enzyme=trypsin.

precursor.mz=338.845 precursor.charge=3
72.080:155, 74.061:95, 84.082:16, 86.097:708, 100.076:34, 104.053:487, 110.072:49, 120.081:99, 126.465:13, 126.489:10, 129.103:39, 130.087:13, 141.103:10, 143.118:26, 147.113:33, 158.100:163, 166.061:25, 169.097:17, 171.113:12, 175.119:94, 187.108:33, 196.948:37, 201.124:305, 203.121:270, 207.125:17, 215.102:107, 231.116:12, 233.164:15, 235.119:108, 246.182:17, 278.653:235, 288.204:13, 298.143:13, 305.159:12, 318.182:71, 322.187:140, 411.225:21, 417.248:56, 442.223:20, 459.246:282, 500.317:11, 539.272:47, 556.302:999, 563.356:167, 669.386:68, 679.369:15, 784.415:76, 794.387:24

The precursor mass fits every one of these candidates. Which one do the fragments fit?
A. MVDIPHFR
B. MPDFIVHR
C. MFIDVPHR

Select A (MVDIPHFR). Matching b and y ions: 8 for A, 1 for B and 1 for C.

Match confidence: 99%
Fragment ions: 175.119 = y(1) +R, 322.187 = y(2) +F, 459.246 = y(3) +H, 556.302 = y(4) +P, 278.653 = y(4)²⁺, 669.386 = y(5) +I, 784.415 = y(6) +D, 231.116 = b(2) +MV, 305.159 = y(2)-NH3, 442.223 = y(3)-NH3, 539.272 = y(4)-NH3, 203.121 = a(2), 187.108 = internal VD-CO, 207.125 = internal PH-CO, 215.102 = internal VD, 235.119 = internal PH, 72.080 = Imm-V, 86.097 = Imm-L/I, 104.053 = Imm-M, 110.072 = Imm-H, 120.081 = Imm-F